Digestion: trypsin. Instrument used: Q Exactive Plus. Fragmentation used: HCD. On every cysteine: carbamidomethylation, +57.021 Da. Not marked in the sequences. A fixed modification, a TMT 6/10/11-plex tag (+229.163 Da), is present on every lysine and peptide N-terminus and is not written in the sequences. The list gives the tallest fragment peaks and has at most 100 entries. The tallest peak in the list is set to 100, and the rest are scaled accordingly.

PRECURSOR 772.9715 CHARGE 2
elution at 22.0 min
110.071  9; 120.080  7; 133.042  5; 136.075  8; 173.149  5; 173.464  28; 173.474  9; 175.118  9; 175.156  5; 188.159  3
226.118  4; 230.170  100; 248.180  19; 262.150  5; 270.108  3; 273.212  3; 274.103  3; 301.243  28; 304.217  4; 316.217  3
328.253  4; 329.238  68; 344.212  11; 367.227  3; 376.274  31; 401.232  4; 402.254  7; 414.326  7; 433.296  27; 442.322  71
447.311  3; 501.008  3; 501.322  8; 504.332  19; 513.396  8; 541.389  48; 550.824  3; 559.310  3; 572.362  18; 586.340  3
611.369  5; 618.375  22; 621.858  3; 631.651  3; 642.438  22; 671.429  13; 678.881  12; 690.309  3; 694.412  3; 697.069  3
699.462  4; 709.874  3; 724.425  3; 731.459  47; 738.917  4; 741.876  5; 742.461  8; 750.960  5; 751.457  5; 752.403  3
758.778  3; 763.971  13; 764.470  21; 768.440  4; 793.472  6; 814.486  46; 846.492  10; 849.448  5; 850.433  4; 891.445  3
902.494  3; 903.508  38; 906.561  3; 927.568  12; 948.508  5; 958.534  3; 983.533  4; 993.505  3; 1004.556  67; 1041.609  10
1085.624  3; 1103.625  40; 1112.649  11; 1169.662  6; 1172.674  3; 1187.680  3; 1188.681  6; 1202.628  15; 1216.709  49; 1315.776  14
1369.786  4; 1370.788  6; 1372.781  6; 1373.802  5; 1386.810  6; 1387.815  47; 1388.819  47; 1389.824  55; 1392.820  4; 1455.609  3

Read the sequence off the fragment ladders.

Precursor at m/z 772.9715 and 2+, hence neutral mass 1543.928 Da.

The y series goes from the C-terminus, and its starting value is water plus a proton (19.018):
y1 376.274: +357.256 = K(+229.16)
y2 433.296: +57.022 = G
y3 504.332: +71.036 = A
y4 618.375: +114.043 = N
y5 731.459: +113.084 = L/I
y6 846.492: +115.033 = D
y7 903.508: +57.016 = G
y8 1004.556: +101.048 = T
y9 1103.625: +99.069 = V
y10 1216.709: +113.084 = L/I
Subtracting the last y ion from MH+: 328.23 = V with the terminal +229.16

b ladder as read from the N-terminus, with a proton (1.007) as the base:
b1 329.238: +328.231 = V with the terminal +229.16
b2 442.322: +113.084 = L/I
b3 541.389: +99.067 = V
b4 642.438: +101.049 = T
b5 699.462: +57.024 = G
b6 814.486: +115.024 = D
b7 927.568: +113.082 = L/I
b8 1041.609: +114.041 = N
b9 1112.649: +71.040 = A
b10 1169.662: +57.013 = G
Remaining mass between the last b ion and MH+ - H2O: 357.26 = K(+229.16)

The matched peptide reads VLVTGDLNAGK and has a calculated mass of 1543.934 Da. Note that the steps do not separate L from I.

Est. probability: 0.99
Matched peaks: 230.170 [whole tag]; 274.103 [internal-TGD]; 301.243 [a1]; 329.238 [b1]; 376.274 [y1]; 414.326 [a2]; 433.296 [y2]; 442.322 [b2]; 504.332 [y3]; 513.396 [a3]; 541.389 [b3]; 618.375 [y4]; 642.438 [b4]; 699.462 [b5]; 731.459 [y5]; 763.971 [p-H2O 2+]; 764.470 [p-H2O 2+ 13C]; 814.486 [b6]; 846.492 [y6]; 903.508 [y7]; 927.568 [b7]; 1004.556 [y8]; 1041.609 [b8]; 1103.625 [y9]; 1112.649 [b9]; 1169.662 [b10]; 1216.709 [y10]